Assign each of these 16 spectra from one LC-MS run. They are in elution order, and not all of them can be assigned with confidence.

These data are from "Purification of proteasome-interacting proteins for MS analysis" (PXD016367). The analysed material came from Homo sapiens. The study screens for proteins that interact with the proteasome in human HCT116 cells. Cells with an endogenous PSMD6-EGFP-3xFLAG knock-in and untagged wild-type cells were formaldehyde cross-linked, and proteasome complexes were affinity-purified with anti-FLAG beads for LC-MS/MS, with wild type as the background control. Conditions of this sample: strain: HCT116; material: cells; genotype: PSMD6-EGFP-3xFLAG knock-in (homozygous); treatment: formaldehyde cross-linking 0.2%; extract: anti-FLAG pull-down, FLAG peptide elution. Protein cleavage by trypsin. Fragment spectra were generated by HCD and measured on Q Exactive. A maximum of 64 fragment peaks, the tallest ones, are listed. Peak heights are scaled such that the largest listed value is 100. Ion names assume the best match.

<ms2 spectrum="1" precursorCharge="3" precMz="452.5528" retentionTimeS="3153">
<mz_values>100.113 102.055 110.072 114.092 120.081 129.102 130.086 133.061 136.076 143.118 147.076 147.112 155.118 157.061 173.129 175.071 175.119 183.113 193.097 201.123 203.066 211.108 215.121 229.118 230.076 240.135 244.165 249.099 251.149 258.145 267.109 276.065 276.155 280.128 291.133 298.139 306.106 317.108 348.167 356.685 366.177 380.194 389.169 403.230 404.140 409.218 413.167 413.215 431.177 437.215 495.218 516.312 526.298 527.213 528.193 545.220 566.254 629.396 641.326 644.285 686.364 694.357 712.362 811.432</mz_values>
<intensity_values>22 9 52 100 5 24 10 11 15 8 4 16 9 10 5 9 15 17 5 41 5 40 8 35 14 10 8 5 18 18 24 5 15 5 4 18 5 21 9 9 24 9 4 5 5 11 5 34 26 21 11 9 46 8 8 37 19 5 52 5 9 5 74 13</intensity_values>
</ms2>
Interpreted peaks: 147.112 y1 +K | 276.155 y2 +E | 413.215 y3 +H | 526.298 y4 +L | 641.326 y5 +D | 712.362 y6 +A | 356.685 y6++ | 811.432 y7 +V | 229.118 b2 +[+42.0106]-VS | 431.177 b4 +SD | 545.220 b5 +N | 644.285 b6 +V | 129.102 y1-H2O | 130.086 y1-NH3 | 258.145 y2-H2O | 694.357 y6-H2O | 211.108 b2-H2O | 298.139 b3-H2O | 413.167 b4-H2O | 527.213 b5-H2O | 528.193 b5-NH3 | 114.092 a1 | 201.123 a2 | 147.076 internal SS-CO | 157.061 internal SS-H2O | 175.071 internal SS | 203.066 internal SD | 230.076 internal DN | 249.099 internal HE-H2O | 251.149 internal LH | 267.109 internal HE | 317.108 internal SDN | 366.177 internal DLH | 380.194 internal LHE | 404.140 internal SSDN | 437.215 internal ADLH | 495.218 internal DLHE | 102.055 imm(E) | 110.072 imm(H)
Candidate peptides:
1) [+42.0106]-VSSDNVADLHEK (0.90)
Molecular formula: C56H90N16O23; Source protein: Proteasome subunit beta type-5 (PSMB5, P28074); Species: Homo sapiens

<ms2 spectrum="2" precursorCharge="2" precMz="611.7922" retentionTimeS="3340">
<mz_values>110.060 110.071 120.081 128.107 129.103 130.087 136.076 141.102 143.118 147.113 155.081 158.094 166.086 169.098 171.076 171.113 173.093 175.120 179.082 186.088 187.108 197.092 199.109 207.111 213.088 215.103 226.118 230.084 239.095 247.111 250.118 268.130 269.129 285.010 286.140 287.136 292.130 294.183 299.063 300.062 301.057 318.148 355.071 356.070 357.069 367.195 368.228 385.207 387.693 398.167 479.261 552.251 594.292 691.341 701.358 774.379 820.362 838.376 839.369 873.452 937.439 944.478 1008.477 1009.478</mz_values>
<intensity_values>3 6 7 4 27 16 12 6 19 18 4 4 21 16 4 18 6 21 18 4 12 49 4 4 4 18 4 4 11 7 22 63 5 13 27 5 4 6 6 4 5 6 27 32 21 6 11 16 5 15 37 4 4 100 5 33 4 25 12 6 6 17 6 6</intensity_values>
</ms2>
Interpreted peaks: 147.113 y1 +K | 294.183 y2 +F | 479.261 y4 +GQ | 594.292 y5 +D | 691.341 y6 +P | 838.376 y7 +M[+15.9949] | 937.439 y8 +V | 1008.477 y9 +A | 215.103 b2 +[+42.0106]-AT | 286.140 b3 +A | 385.207 b4 +V | 129.103 y1-H2O | 130.087 y1-NH3 | 774.379 y7-CH4SO | 820.362 y7-H2O | 873.452 y8-CH4SO | 944.478 y9-CH4SO | 197.092 b2-H2O | 268.130 b3-H2O | 367.195 b4-H2O | 187.108 a2 | 143.118 internal AV-CO | 155.081 internal TA-H2O | 158.094 internal GQ-CO | 171.113 internal AV | 173.093 internal TA | 186.088 internal GQ | 213.088 internal PD | 247.111 internal VM[+15.9949] | 318.148 internal AVM[+15.9949] | 398.167 internal PDGQ | 120.081 imm(F) | 1009.478 y9 13C
Candidate peptides:
1) [+42.0106]-ATAVM[+15.9949]PDGQFK (0.85)
2) none of these (0.15)
Molecular formula: C53H83N13O18S; Source protein: Peroxiredoxin-1 (PRDX1, Q06830); Species: Homo sapiens

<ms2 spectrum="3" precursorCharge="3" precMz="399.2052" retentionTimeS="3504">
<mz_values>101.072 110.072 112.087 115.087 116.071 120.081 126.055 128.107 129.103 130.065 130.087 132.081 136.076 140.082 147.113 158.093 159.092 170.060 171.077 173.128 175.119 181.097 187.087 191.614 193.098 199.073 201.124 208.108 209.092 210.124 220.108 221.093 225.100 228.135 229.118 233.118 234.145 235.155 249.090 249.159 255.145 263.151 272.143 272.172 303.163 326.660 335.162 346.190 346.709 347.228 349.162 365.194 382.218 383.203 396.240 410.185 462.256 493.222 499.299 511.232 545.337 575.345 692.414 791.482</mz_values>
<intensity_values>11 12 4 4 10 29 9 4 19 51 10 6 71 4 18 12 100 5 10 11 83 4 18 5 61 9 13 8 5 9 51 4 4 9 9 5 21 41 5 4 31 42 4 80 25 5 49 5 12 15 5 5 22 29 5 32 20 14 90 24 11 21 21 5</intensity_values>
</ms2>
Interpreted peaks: 175.119 y1 +R | 272.172 y2 +P | 499.299 y4 +VQ | 263.151 b2 +[+26.0157]-VH | 132.081 b2++ | 410.185 b3 +M[+15.9949] | 511.232 b4 +T | 349.162 b5++ +W | 158.093 y1-NH3 | 255.145 y2-NH3 | 382.218 y3-H2O | 383.203 y3-NH3 | 346.190 b3-CH4SO | 493.222 b4-H2O | 235.155 a2 | 228.135 internal VQ | 249.090 internal M[+15.9949]T | 101.072 imm(Q) | 110.072 imm(H) | 112.087 imm(R-NH3) | 159.092 imm(W)
Candidate peptides:
1) [+26.0157]-VHM[+15.9949]TWVQPR (0.85)
2) none of these (0.15)
Source protein: 26S proteasome non-ATPase regulatory subunit 13 (PSMD13, Q9UNM6); Species: Homo sapiens

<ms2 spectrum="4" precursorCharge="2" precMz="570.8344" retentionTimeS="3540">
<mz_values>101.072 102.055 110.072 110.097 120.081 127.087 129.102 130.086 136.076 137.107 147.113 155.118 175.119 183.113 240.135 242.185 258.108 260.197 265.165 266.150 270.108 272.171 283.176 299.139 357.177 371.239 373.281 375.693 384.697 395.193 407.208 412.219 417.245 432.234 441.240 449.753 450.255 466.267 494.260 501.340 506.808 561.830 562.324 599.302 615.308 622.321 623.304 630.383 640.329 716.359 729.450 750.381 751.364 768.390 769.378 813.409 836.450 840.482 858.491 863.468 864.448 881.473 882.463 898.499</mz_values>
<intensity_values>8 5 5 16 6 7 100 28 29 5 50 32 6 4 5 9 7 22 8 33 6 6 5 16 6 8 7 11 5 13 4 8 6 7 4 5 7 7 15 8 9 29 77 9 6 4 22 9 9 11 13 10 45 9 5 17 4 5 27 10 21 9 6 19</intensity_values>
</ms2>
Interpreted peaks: 147.113 y1 +K | 260.197 y2 +I | 373.281 y3 +L | 501.340 y4 +Q | 630.383 y5 +E | 729.450 y6 +V | 858.491 y7 +E | 283.176 b2 +[+26.0157]-QK | 412.219 b3 +E | 640.329 b5 +VE | 768.390 b6 +Q | 384.697 b6++ | 881.473 b7 +L | 441.240 b7++ | 129.102 y1-H2O | 130.086 y1-NH3 | 242.185 y2-H2O | 840.482 y7-H2O | 265.165 b2-H2O | 266.150 b2-NH3 | 395.193 b3-NH3 | 494.260 b4-NH3 | 622.321 b5-H2O | 623.304 b5-NH3 | 750.381 b6-H2O | 751.364 b6-NH3 | 375.693 b6-H2O++ | 863.468 b7-H2O | 864.448 b7-NH3 | 432.234 b7-H2O++ | 127.087 a1 | 561.830 prec-H2O++ | 562.324 prec-NH3++ | 258.108 internal EQ | 357.177 internal VEQ | 101.072 imm(Q) | 102.055 imm(E)
Candidate peptides:
1) [+26.0157]-QKEVEQLIK (0.70)
2) none of these (0.30)

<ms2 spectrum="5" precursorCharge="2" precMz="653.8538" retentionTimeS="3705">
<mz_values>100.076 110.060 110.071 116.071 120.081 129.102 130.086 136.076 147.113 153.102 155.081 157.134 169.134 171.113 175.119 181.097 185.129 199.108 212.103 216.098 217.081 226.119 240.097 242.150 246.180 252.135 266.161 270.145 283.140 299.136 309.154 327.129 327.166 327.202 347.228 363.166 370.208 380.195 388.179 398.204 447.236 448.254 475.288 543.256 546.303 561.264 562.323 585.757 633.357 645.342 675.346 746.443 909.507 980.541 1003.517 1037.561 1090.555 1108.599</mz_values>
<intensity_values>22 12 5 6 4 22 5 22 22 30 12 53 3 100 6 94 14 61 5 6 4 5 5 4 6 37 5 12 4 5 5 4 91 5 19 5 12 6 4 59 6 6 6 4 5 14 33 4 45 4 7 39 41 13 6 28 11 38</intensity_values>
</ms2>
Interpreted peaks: 147.113 y1 +K | 246.180 y2 +V | 347.228 y3 +T | 475.288 y4 +Q | 562.323 y5 +S | 633.357 y6 +A | 746.443 y7 +I | 909.507 y8 +Y | 980.541 y9 +A | 1037.561 y10 +G | 1108.599 y11 +A | 199.108 b2 +[+26.0157]-AT | 270.145 b3 +A | 327.166 b4 +G | 398.204 b5 +A | 561.264 b6 +Y | 129.102 y1-H2O | 130.086 y1-NH3 | 181.097 b2-H2O | 252.135 b3-H2O | 309.154 b4-H2O | 380.195 b5-H2O | 543.256 b6-H2O | 171.113 a2 | 242.150 a3 | 370.208 a5 | 645.342 prec-NH3++ | 157.134 internal IA-CO | 185.129 internal IA | 216.098 internal SQ | 363.166 internal AGAY | 136.076 imm(Y)
Candidate peptides:
1) [+26.0157]-ATAGAYIASQTVK (0.85)
2) none of these (0.15)
Source protein: Proteasome subunit beta type-5 (PSMB5, P28074); Species: Homo sapiens

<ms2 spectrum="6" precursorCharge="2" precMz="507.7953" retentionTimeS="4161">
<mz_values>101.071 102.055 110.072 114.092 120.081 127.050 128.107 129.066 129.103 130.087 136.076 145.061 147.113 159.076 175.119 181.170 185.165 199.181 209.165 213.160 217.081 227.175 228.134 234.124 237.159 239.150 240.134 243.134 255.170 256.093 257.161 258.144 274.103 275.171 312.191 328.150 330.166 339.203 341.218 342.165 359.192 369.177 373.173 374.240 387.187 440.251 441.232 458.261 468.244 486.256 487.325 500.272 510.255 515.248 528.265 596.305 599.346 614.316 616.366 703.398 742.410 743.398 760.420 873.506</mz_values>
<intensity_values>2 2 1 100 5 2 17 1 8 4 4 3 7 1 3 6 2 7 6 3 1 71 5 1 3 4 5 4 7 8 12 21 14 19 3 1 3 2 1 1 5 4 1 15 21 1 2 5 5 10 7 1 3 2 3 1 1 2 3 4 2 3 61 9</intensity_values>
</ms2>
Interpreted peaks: 147.113 y1 +K | 275.171 y2 +Q | 374.240 y3 +V | 487.325 y4 +L | 616.366 y5 +E | 703.398 y6 +S | 760.420 y7 +G | 873.506 y8 +I | 255.170 b2 +[+42.0106]-VI | 312.191 b3 +G | 528.265 b5 +SE | 129.103 y1-H2O | 130.087 y1-NH3 | 257.161 y2-H2O | 258.144 y2-NH3 | 742.410 y7-H2O | 743.398 y7-NH3 | 237.159 b2-H2O | 510.255 b5-H2O | 114.092 a1 | 227.175 a2 | 500.272 a5 | 127.050 internal GS-H2O | 145.061 internal GS | 185.165 internal LV-CO | 213.160 internal LV | 217.081 internal SE | 228.134 internal VQ | 243.134 internal EL | 256.093 internal GSE-H2O | 274.103 internal GSE | 330.166 internal SEL | 341.218 internal LVQ | 387.187 internal IGSE | 101.071 imm(Q) | 102.055 imm(E)
Candidate peptides:
1) [+42.0106]-VIGSELVQK (0.85)
2) none of these (0.15)
Molecular formula: C45H79N11O15; Source protein: 26S proteasome regulatory subunit 7 (PSMC2, P35998); Species: Homo sapiens

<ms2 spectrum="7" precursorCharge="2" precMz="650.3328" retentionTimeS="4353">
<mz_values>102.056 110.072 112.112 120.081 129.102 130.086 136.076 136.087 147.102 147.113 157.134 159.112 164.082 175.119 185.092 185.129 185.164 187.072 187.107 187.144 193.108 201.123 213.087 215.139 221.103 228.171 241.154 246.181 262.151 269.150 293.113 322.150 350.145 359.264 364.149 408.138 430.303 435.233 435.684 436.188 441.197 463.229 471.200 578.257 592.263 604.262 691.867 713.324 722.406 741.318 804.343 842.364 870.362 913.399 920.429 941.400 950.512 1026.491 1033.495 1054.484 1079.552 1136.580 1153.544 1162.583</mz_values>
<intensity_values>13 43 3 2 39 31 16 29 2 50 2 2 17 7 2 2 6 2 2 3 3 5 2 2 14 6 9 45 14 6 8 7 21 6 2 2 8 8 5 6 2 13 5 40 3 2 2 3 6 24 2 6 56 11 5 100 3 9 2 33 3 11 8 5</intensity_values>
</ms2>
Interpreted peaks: 147.113 y1 +K | 246.181 y2 +V | 359.264 y3 +I | 430.303 y4 +A | 722.406 y6 +YE | 950.512 y8 +ID | 1079.552 y9 +E | 1136.580 y10 +G | 164.082 b1 +[+26.0157]-H | 221.103 b2 +G | 350.145 b3 +E | 463.229 b4 +I | 578.257 b5 +D | 741.318 b6 +Y | 870.362 b7 +E | 435.684 b7++ | 941.400 b8 +A | 471.200 b8++ | 1054.484 b9 +I | 1153.544 b10 +V | 129.102 y1-H2O | 130.086 y1-NH3 | 228.171 y2-H2O | 136.087 a1 | 193.108 a2 | 322.150 a3 | 435.233 a4 | 713.324 a6 | 842.364 a7 | 913.399 a8 | 1026.491 a9 | 157.134 internal AI-CO | 185.129 internal AI | 187.072 internal GE | 293.113 internal YE | 364.149 internal YEA | 408.138 internal DYE | 102.056 imm(E) | 110.072 imm(H) | 136.076 imm(Y)
Candidate peptides:
1) [+26.0157]-HGEIDYEAIVK (0.90)
Source protein: 26S proteasome regulatory subunit 10B (PSMC6, P62333); Species: Homo sapiens

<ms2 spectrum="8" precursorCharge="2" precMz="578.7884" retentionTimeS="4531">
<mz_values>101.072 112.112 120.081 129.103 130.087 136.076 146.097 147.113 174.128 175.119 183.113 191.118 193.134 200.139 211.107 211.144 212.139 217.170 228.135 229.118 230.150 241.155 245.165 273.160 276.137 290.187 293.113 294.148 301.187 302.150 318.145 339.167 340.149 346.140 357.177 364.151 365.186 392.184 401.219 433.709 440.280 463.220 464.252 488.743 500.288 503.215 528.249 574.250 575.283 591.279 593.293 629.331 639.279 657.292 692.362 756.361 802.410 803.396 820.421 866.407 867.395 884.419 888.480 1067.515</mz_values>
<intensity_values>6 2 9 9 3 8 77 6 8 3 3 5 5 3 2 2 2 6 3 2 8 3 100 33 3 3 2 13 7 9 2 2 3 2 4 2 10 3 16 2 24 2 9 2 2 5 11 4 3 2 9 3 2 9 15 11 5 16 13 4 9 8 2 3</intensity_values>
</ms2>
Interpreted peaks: 147.113 y1 +K | 294.148 y2 +M[+15.9949] | 365.186 y3 +A | 528.249 y4 +Y | 657.292 y5 +E | 756.361 y6 +V | 884.419 y7 +Q | 273.160 b2 +[+26.0157]-VF | 401.219 b3 +Q | 500.288 b4 +V | 629.331 b5 +E | 129.103 y1-H2O | 130.087 y1-NH3 | 230.150 y2-CH4SO | 276.137 y2-H2O | 301.187 y3-CH4SO | 464.252 y4-CH4SO | 593.293 y5-CH4SO | 639.279 y5-H2O | 692.362 y6-CH4SO | 820.421 y7-CH4SO | 866.407 y7-H2O | 867.395 y7-NH3 | 433.709 y7-H2O++ | 245.165 a2 | 200.139 internal QV-CO | 211.107 internal VE-H2O | 228.135 internal QV | 229.118 internal VE | 293.113 internal EY | 339.167 internal QVE-H2O | 346.140 internal EYA-H2O | 357.177 internal QVE | 364.151 internal EYA | 392.184 internal VEY | 463.220 internal VEYA | 101.072 imm(Q) | 120.081 imm(F) | 136.076 imm(Y)
Candidate peptides:
1) [+26.0157]-VFQVEYAM[+15.9949]K (0.85)
2) none of these (0.15)
Source protein: Proteasome subunit alpha type-3 (PSMA3, P25788); Species: Homo sapiens

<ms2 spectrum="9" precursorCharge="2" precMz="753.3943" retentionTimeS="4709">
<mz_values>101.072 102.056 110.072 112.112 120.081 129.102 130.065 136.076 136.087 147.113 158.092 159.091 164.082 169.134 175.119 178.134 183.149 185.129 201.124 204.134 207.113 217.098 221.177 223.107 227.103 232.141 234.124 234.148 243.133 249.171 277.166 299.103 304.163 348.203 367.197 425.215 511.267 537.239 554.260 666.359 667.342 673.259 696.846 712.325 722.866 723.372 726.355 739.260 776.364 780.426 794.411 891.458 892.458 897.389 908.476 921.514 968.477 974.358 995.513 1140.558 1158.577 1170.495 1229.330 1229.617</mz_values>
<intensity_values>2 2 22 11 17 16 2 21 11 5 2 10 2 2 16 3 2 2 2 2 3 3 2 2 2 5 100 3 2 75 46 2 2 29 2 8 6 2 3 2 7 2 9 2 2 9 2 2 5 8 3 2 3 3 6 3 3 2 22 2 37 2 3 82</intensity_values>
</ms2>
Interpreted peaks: 175.119 y1 +R | 425.215 y3 +SY | 554.260 y4 +E | 667.342 y5 +L | 780.426 y6 +L | 908.476 y7 +Q | 995.513 y8 +S | 1158.577 y9 +Y | 1229.617 y10 +A | 277.166 b2 +[+26.0157]-IH | 348.203 b3 +A | 511.267 b4 +Y | 726.355 b6 +SQ | 158.092 y1-NH3 | 891.458 y7-NH3 | 112.112 a1 | 249.171 a2 | 243.133 internal LE | 101.072 imm(Q) | 102.056 imm(E) | 110.072 imm(H) | 136.076 imm(Y)
Candidate peptides:
1) [+26.0157]-IHAYSQLLESYR (0.70)
2) none of these (0.30)

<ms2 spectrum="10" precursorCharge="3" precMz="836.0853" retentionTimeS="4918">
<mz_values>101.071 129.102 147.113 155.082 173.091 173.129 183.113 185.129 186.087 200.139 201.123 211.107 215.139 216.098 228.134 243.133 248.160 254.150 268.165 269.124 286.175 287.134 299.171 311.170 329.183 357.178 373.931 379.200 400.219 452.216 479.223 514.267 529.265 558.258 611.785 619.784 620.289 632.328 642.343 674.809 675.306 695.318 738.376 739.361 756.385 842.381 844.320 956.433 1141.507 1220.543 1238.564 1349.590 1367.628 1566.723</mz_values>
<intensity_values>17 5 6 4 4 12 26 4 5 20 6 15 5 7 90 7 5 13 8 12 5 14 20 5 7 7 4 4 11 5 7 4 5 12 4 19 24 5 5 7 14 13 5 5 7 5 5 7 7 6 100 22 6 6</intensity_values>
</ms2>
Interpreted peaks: 147.113 y1 +K | 248.160 y2 +T | 558.258 y4 +M[+31.9898]F | 695.318 y5 +H | 842.381 y6 +F | 956.433 y7 +N | 1141.507 y9 +GQ | 1238.564 y10 +P | 619.784 y10++ | 1566.723 y13 +TVQ | 228.134 b2 +LN | 299.171 b3 +A | 400.219 b4 +T | 514.267 b5 +N | 756.385 b7 +IE | 129.102 y1-H2O | 1220.543 y10-H2O | 1349.590 y11-NH3 | 674.809 y11-H2O++ | 675.306 y11-NH3++ | 211.107 b2-NH3 | 738.376 b7-H2O | 739.361 b7-NH3 | 200.139 a2 | 155.082 internal PG | 173.091 internal AT | 173.129 internal TV-CO | 183.113 internal TV-H2O | 185.129 internal LA | 186.087 internal NA | 201.123 internal TV | 215.139 internal IE-CO | 216.098 internal TN | 243.133 internal IE | 268.165 internal LAT-H2O | 269.124 internal NAT-H2O | 286.175 internal LAT | 287.134 internal NAT | 311.170 internal TNI-H2O | 329.183 internal TNI | 357.178 internal NIE | 101.071 imm(Q) | 620.289 y10++ 13C
Candidate peptides:
1) LNATNIELATVQPGQNFHM[+31.9898]FTK (0.85)
2) none of these (0.15)
Molecular formula: C110H172N30O35S; Source protein: Proteasome subunit alpha type-5 (PSMA5, P28066); Species: Homo sapiens

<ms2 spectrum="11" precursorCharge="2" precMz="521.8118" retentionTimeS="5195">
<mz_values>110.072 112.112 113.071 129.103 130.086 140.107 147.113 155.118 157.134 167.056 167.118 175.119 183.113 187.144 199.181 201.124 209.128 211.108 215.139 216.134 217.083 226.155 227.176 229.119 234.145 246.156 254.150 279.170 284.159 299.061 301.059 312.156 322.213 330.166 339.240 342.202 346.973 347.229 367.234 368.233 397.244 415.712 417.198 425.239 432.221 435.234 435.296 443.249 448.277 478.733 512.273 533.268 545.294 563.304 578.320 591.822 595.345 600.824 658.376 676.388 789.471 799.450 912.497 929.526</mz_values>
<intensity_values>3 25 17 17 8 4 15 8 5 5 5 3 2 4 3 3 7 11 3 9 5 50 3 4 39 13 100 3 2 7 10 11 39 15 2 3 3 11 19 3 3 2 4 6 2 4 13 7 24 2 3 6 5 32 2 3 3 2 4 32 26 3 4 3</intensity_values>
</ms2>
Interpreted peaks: 147.113 y1 +K | 234.145 y2 +S | 347.229 y3 +L | 448.277 y4 +T | 563.304 y5 +D | 676.388 y6 +L | 789.471 y7 +I | 140.107 b1 +[+26.0157]-L | 254.150 b2 +N | 367.234 b3 +I | 595.345 b5 +LD | 129.103 y1-H2O | 130.086 y1-NH3 | 216.134 y2-H2O | 545.294 y5-H2O | 658.376 y6-H2O | 578.320 b5-NH3 | 112.112 a1 | 226.155 a2 | 339.240 a3 | 183.113 internal LS-H2O | 187.144 internal TL-CO | 199.181 internal IL-CO | 201.124 internal LS | 215.139 internal TL | 217.083 internal DT | 227.176 internal IL | 229.119 internal LD | 312.156 internal LDT-H2O | 330.166 internal LDT | 342.202 internal ILD | 417.198 internal DTLS | 443.249 internal ILDT
Candidate peptides:
1) [+26.0157]-LNILDTLSK (0.80)
2) none of these (0.20)

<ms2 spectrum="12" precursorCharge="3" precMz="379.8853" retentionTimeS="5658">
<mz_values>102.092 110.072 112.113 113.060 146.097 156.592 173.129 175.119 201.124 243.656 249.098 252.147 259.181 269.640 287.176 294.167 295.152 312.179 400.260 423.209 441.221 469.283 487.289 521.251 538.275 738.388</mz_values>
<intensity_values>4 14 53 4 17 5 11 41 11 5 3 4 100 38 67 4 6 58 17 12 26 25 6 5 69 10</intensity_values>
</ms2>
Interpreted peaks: 175.119 y1 +R | 312.179 y2 +H | 156.592 y2++ | 441.221 y3 +E | 538.275 y4 +P | 269.640 y4++ | 738.388 y6 +SL | 287.176 b2 +[+26.0157]-FL | 400.260 b3 +L | 487.289 b4 +S | 294.167 y2-H2O | 295.152 y2-NH3 | 423.209 y3-H2O | 521.251 y4-NH3 | 469.283 b4-H2O | 146.097 a1 | 259.181 a2 | 173.129 internal LS-CO | 201.124 internal LS | 110.072 imm(H)
Candidate peptides:
1) [+26.0157]-FLLSLPEHR (0.90)
Source protein: 26S proteasome non-ATPase regulatory subunit 6 (PSMD6, Q15008); Species: Homo sapiens

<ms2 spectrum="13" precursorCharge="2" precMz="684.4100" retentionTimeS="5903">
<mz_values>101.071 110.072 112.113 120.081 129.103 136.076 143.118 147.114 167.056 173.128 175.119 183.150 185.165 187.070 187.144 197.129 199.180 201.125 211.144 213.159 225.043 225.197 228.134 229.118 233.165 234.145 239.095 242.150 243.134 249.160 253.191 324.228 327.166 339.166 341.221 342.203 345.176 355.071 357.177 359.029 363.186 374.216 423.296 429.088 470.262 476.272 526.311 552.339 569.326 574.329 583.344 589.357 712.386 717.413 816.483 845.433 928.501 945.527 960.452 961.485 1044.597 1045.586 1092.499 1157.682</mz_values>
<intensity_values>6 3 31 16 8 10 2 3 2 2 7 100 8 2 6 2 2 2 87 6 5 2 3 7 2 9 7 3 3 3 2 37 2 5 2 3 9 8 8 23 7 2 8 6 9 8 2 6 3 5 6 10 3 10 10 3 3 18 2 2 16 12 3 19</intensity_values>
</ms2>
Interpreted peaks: 147.114 y1 +K | 234.145 y2 +S | 363.186 y3 +E | 476.272 y4 +L | 589.357 y5 +L | 717.413 y6 +Q | 816.483 y7 +V | 945.527 y8 +E | 1044.597 y9 +V | 1157.682 y10 +L | 211.144 b2 +[+26.0157]-AL | 324.228 b3 +L | 423.296 b4 +V | 552.339 b5 +E | 129.103 y1-H2O | 345.176 y3-H2O | 928.501 y8-NH3 | 183.150 a2 | 185.165 internal LV-CO | 201.125 internal VE-CO | 213.159 internal LV | 228.134 internal VQ | 229.118 internal VE | 242.150 internal QL | 243.134 internal LE | 339.166 internal EVQ-H2O | 341.221 internal VQL | 342.203 internal LVE | 357.177 internal EVQ | 470.262 internal EVQL | 101.071 imm(Q)
Candidate peptides:
1) [+26.0157]-ALLVEVQLLESK (0.85)
2) none of these (0.15)
Source protein: 26S proteasome non-ATPase regulatory subunit 11 (PSMD11, O00231); Species: Homo sapiens

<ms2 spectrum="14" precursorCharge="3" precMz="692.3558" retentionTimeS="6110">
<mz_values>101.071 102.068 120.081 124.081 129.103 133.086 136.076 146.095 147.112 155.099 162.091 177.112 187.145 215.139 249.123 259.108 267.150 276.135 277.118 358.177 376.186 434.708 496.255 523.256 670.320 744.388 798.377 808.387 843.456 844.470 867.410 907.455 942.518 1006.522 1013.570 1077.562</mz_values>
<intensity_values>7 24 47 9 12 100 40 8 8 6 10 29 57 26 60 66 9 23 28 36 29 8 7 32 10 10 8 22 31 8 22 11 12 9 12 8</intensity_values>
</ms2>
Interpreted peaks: 147.112 y1 +K | 808.387 y6 | 907.455 y7 +V | 1006.522 y8 +V | 1077.562 y9 +A | 277.118 b2 +[+26.0157]-YS | 376.186 b3 +V | 523.256 b4 +F | 670.320 b5 +F | 798.377 b6 +Q | 129.103 y1-H2O | 744.388 y6-CH4SO | 843.456 y7-CH4SO | 259.108 b2-H2O | 358.177 b3-H2O | 867.410 b7-H2O | 162.091 a1 | 249.123 a2 | 276.135 internal FQ | 101.071 imm(Q) | 120.081 imm(F) | 136.076 imm(Y)
Candidate peptides:
1) [+26.0157]-YSVFFQSLAVVEQEM[+15.9949]KK (0.90)
Source protein: 26S proteasome non-ATPase regulatory subunit 6 (PSMD6, Q15008); Species: Homo sapiens

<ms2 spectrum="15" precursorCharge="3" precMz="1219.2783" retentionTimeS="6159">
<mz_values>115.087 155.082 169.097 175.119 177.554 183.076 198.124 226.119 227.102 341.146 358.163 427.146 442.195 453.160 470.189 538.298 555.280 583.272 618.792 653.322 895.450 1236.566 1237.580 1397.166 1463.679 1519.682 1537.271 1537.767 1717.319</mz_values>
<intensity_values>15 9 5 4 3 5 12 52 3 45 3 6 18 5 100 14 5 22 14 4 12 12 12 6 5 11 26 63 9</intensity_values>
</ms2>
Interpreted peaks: 175.119 y1 +R | 538.298 y4 +LYS | 653.322 y5 +D | 895.450 y7 +LE | 1236.566 y10 +PED | 618.792 y10++ | 1519.682 y13 +GPE | 1537.271 y28++ | 226.119 b2 +[+26.0157]-AQ | 341.146 b3 +D | 470.189 b4 +E | 583.272 b5 +I | 453.160 b4-NH3 | 198.124 a2 | 442.195 a4 | 555.280 a5 | 155.082 internal GP | 169.097 internal PA | 227.102 internal PE | 358.163 internal DEI | 1237.580 y10 13C | 1537.767 y28++ 13C
Candidate peptides:
1) [+26.0157]-AQDEIPALSVSRPQTGLSFLGPEPEDLEDLYSR (0.40)
2) none of these (0.60)

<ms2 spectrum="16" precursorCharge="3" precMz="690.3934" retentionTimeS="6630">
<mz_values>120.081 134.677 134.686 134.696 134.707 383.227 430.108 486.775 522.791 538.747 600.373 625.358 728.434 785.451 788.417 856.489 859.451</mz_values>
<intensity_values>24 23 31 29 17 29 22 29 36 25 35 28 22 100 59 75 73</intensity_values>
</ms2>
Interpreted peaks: 600.373 y6 | 728.434 y8 +GA | 785.451 y9 +G | 856.489 y10 +A | 383.227 b3 +[+42.0106]-LVQ | 625.358 b5 +IE | 788.417 b6 +Y | 859.451 b7 +A
Candidate peptides:
1) [+42.0106]-LVQIEYALAAVAGGAPSVGIK (0.40)
2) none of these (0.60)